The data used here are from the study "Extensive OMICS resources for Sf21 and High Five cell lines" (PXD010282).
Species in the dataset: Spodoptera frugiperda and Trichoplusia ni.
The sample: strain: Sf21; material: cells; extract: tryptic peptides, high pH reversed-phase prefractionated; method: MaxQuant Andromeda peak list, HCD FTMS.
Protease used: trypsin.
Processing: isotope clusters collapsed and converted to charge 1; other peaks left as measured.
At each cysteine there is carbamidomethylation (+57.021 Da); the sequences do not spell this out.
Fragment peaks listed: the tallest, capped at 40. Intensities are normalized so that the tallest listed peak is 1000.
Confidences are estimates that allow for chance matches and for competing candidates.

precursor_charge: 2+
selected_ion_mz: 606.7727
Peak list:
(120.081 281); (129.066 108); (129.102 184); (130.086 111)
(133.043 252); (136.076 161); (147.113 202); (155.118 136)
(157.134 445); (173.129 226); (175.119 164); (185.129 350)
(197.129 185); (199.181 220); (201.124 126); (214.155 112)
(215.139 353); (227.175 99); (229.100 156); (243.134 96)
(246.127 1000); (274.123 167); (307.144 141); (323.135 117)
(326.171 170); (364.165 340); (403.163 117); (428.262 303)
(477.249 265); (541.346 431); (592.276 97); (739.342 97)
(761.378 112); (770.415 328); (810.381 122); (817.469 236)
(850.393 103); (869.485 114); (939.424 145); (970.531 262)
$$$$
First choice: CLEAFDIGCK - confident, 99%
Precursor mass error: -0.5 ppm
Matched intensity: 41%
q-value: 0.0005
Neutral mass: 1211.531 Da
Residues the ladder does not order: C1-L2
Peak identities: 120.081 (immonium F), 129.102 (y1-H2O), 130.086 (y1-NH3), 133.043 (a1), 147.113 (y1), 246.127 (a2), 274.123 (b2), 307.144 (y2), 364.165 (y3), 403.163 (b3), 477.249 (y4), 592.276 (y5), 739.342 (y6), 810.381 (y7), 939.424 (y8)